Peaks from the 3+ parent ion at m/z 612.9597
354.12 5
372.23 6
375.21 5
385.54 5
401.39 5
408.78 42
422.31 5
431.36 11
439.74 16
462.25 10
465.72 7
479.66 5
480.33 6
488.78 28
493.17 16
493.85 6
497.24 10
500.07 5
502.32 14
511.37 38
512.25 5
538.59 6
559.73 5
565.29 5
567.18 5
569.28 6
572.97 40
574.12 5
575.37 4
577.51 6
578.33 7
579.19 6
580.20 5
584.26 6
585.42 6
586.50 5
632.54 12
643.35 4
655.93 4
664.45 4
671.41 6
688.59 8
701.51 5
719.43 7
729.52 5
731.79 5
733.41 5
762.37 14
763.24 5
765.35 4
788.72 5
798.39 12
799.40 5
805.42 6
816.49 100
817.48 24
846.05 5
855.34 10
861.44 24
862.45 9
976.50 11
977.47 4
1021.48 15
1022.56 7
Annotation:
  375.21 y3 +PMK
  462.25 y4 +S
  575.37 y5 +L
  719.43 y7 +SG
  816.49 y8 +P
  408.78 y8²⁺
  976.50 y9 +C[+57.0215]
  488.78 y9²⁺
  798.39 y15²⁺
  855.34 y16²⁺ +L
  762.37 b7
  861.44 b8 +V
  431.36 b8²⁺
  1021.48 b9 +C[+57.0215]
  511.37 b9²⁺
  502.32 b9-H2O²⁺
  688.59 b13²⁺ or y13-H2O²⁺
  763.24 b7 iso1
  817.48 y8 iso1
  862.45 b8 iso1
  977.47 y9 iso1
  1022.56 b9 iso1
Possible identities:
* KLDSTGC[+57.0215]VC[+57.0215]PSGLSPMK (prob. 99%)
Modified residues: carbamidomethylation on C7 and carbamidomethylation on C9; Elemental formula: C75H129N21O26S3; Monoisotopic mass: 1835.8580 Da; Error: -0.4 ppm; Intensity explained: 58%; Bond coverage: 9 of 16; Observed mass: 1835.857 Da; Order not shown by the fragments: D3-C7, S11-G12, P15-K17

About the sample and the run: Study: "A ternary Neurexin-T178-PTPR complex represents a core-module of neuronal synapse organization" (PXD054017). The study covers Mus musculus and Rattus norvegicus. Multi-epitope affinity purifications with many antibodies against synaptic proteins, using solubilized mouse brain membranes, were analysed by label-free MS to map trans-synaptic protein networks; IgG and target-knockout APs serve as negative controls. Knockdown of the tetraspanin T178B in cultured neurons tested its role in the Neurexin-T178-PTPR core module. Conditions of this sample: material: brain membrane fraction; treatment: affinity purification with anti-NRX1-3; method: Orbitrap Elite, CID top10. The digest was prepared with trypsin. Spectra were acquired by CID fragmentation. Fragments were measured at unit resolution, so match them within 0.5 m/z.